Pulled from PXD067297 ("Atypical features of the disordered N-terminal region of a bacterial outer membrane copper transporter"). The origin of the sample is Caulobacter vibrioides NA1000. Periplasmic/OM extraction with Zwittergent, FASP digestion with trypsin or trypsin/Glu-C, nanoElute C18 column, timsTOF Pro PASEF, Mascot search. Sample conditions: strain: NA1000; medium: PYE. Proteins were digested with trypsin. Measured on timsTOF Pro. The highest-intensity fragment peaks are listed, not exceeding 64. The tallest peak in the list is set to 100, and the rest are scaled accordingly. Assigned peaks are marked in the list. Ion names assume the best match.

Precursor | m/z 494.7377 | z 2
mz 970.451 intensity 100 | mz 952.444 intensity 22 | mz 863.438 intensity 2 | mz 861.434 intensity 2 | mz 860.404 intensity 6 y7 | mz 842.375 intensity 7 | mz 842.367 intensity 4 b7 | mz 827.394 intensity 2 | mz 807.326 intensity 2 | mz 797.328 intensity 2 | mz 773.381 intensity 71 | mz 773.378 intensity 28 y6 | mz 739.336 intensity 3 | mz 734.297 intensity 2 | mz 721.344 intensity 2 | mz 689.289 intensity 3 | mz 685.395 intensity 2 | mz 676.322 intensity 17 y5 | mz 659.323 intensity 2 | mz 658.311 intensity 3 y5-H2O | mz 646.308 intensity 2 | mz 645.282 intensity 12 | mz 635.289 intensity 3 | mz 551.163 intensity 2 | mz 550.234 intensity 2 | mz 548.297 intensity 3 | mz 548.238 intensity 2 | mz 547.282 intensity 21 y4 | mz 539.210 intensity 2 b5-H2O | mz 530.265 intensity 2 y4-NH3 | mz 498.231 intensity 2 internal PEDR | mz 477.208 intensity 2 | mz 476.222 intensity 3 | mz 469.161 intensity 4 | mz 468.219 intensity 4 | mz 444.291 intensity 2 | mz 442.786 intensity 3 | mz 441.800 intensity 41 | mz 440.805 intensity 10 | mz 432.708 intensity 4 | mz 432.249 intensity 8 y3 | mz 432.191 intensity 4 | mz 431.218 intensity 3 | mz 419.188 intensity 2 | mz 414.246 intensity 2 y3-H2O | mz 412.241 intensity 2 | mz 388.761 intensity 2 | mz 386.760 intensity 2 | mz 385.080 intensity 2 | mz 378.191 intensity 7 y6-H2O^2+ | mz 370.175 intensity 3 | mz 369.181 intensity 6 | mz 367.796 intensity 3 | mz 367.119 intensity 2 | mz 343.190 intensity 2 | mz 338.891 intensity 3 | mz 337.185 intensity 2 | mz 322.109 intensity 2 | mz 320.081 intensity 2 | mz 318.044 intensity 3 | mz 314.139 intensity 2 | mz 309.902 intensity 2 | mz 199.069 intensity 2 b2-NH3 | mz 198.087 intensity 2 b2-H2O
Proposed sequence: QSPEDREK
How sure: 0.99
Could also be: none
PTMs: none
Molecular formula: C39H65N13O17
Theoretical neutral mass: 987.4621 Da
Taxon: Caulobacter vibrioides